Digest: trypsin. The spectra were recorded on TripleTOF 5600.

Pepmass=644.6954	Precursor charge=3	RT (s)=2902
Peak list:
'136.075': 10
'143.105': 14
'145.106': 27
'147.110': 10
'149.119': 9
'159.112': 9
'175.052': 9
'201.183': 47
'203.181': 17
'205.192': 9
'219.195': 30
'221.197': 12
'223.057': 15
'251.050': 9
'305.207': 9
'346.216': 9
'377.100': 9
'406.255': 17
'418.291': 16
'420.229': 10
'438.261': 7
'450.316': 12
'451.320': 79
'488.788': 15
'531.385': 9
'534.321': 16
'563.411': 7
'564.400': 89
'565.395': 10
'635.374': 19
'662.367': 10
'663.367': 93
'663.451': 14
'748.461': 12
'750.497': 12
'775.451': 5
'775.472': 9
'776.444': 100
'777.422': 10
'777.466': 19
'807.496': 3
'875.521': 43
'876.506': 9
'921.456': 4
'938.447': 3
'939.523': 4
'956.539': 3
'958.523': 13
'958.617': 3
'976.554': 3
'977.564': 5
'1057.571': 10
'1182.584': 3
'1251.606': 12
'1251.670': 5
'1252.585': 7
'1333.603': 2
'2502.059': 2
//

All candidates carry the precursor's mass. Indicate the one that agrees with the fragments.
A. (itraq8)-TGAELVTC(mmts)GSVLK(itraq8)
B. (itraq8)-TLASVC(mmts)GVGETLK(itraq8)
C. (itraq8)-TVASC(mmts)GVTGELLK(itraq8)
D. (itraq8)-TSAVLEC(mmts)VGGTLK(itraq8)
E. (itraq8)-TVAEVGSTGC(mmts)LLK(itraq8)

Which one? A, (itraq8)-TGAELVTC(mmts)GSVLK(itraq8).

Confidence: almost certain
Peak annotations: 223.06 -> int. TC(mmts)-28, 251.05 -> int. TC(mmts), 406.26 -> b1, 451.32 -> y1, 534.32 -> b3, 564.40 -> y2, 635.37 -> y9^2, 663.37 -> b4, 750.50 -> y4, 776.44 -> b5, 875.52 -> b6, 956.54 -> y6, 976.55 -> b7, 1057.57 -> y7, 1182.58 -> b9, 1251.61 -> b10-18